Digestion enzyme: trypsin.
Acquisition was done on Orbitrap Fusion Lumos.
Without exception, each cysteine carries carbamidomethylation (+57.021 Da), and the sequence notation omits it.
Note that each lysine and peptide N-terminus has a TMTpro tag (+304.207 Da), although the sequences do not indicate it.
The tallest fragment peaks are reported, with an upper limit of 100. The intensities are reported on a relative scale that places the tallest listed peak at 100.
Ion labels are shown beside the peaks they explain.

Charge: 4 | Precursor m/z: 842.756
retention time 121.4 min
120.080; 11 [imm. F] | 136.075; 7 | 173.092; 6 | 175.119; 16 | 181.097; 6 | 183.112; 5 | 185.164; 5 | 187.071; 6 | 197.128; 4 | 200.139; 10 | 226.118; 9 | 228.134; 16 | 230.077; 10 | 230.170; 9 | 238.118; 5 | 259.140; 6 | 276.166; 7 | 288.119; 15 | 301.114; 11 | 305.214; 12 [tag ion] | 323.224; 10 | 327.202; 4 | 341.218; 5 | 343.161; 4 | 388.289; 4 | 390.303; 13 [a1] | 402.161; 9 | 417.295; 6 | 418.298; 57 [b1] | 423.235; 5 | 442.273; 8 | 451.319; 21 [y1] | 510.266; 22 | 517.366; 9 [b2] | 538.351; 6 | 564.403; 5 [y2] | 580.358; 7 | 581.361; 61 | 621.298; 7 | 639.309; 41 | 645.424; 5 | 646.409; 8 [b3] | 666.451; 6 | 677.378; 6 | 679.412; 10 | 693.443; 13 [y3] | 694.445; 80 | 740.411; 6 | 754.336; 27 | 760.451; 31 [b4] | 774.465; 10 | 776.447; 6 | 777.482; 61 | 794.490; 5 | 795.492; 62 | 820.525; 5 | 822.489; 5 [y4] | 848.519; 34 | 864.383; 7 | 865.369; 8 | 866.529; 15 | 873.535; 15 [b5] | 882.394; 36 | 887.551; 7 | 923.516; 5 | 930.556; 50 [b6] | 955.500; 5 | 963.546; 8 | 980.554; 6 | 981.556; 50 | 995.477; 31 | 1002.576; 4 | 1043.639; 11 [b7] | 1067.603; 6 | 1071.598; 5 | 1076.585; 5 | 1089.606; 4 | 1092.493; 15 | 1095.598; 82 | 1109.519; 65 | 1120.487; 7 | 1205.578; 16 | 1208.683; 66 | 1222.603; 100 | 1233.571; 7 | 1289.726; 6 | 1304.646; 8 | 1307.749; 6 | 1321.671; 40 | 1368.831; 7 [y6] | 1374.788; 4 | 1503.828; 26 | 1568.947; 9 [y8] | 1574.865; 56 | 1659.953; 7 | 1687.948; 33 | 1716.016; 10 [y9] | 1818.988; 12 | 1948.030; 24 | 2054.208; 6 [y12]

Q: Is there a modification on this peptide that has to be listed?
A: No, nothing to report.

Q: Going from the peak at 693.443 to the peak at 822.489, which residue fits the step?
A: The spacing comes out at 129.046. That corresponds to glutamate (E), residue mass 129.043.

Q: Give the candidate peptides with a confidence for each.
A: IVENLGILTGPQLFSLNKEELK
Reliability: secure, 99%
Next best: none found
Probably mixed in: LQVELDSVTGLLSQSDSK/3 at m/z 843.14, with y2 (538.351) | b3 (645.424) | y4 (740.411) | b4 (774.465) | b5 (887.551) | y6 (955.500) | b6 (1002.576) | b7 (1089.606) | b9 (1289.726) | b13 (1659.953)